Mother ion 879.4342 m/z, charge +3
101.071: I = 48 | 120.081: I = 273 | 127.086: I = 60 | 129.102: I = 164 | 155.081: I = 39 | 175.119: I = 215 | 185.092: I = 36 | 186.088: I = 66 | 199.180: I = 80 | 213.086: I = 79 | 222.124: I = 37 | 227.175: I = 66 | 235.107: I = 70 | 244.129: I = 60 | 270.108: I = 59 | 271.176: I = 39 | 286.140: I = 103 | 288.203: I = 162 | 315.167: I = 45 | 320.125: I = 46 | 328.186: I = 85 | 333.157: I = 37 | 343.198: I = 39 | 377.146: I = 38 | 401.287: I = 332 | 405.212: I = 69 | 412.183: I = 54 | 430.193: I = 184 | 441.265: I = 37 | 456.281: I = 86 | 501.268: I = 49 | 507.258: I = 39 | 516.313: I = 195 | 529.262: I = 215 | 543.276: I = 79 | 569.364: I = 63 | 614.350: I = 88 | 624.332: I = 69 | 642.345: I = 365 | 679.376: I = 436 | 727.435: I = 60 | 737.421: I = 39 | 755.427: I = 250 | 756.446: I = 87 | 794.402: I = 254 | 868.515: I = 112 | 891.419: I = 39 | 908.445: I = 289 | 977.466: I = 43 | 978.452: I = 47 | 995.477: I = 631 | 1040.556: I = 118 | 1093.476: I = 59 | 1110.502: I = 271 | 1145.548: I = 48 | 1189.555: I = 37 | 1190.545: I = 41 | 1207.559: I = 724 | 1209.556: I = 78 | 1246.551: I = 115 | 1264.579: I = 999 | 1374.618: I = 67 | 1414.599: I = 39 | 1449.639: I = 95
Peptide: GEKDVIILGDFGQGPDSNDYDILR
Est. probability: 0.99
Modifications: none | Theoretical neutral mass: 2635.2766 Da | Share of listed intensity explained: 88% | Backbone bonds with an ion: 18 of 23 | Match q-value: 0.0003 | Measured neutral mass: 2635.281 Da
Ion assignments:
* 101.071 = Imm-Q
* 120.081 = Imm-F
* 127.086 = internal GP-CO
* 155.081 = internal GP
* 175.119 = y1
* 185.092 = internal PD-CO
* 186.088 = internal GQ
* 199.180 = internal II-CO
* 213.086 = internal PD
* 227.175 = internal II
* 244.129 = internal KD
* 270.108 = internal GPD
* 271.176 = y2-NH3
* 286.140 = internal LGD
* 288.203 = y2
* 315.167 = b3
* 320.125 = internal GDF
* 328.186 = internal DVI
* 333.157 = internal FGQ
* 343.198 = internal KDV
* 377.146 = internal GDFG
* 401.287 = y3
* 412.183 = b4-H2O
* 430.193 = b4
* 456.281 = internal KDVI
* 501.268 = a5
* 516.313 = y4
* 529.262 = b5
* 614.350 = a6
* 624.332 = b6-H2O
* 642.345 = b6
* 679.376 = y5
* 727.435 = a7
* 737.421 = b7-H2O
* 755.427 = b7
* 794.402 = y6
* 868.515 = b8
* 891.419 = y7-NH3
* 908.445 = y7
* 977.466 = y8-H2O
* 978.452 = y8-NH3
* 995.477 = y8
* 1040.556 = b10
* 1093.476 = y9-NH3
* 1110.502 = y9
* 1189.555 = y10-H2O
* 1207.559 = y10
* 1264.579 = y11
* 1374.618 = y12-H2O

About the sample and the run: The enzyme used for digestion was trypsin. For these measurements the instrument was Orbitrap Fusion Lumos.